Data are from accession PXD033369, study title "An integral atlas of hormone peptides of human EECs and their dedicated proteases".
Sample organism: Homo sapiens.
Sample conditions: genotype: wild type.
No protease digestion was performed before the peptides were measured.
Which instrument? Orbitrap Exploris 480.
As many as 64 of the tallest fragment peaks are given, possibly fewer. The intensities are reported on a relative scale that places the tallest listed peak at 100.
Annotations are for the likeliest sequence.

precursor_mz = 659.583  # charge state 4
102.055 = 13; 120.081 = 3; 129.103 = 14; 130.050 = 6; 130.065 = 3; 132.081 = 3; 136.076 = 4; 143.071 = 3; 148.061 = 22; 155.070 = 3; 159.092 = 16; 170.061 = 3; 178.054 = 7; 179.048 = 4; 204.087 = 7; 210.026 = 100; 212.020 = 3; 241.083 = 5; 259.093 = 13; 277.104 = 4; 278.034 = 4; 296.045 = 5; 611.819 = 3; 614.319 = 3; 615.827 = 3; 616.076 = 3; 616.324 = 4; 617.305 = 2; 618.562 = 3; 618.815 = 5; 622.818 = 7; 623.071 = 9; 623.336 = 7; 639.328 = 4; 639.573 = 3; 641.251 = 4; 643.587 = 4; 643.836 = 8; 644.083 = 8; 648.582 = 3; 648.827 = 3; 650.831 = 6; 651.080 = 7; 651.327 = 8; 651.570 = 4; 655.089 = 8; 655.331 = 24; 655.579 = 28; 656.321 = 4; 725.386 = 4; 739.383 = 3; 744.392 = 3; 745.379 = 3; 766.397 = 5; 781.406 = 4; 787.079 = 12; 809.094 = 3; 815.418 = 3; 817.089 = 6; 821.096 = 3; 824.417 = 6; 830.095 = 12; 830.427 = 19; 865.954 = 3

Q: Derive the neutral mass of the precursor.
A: (m/z − 1.00728) × 4 = 2634.303 Da.

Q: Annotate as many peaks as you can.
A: parent-17^4+i 655.58, parent-17^4 655.33, y1 148.06, y14^2 830.43, imm W 159.09, y2-18 259.09, imm E 102.06, b20^3 787.08, b21^3 830.10, parent-64^4+i 643.84, parent-64^4+2i 644.08, parent-18^4 655.09, y1-18 130.05, b14^2 824.42, y21^3 817.09, y13^2 766.40, b18^3 725.39, parent-64^4 643.59, y2 277.10, y15^2 865.95, b19^3 744.39, b14-18^2 815.42, y19^3 745.38, b10^2 617.31

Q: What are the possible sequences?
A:
- WSKM(ox)DQLAKELTAEKRLEGQEE 0.98

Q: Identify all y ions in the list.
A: y1, y2, y13, y14, y15, y19 and y21.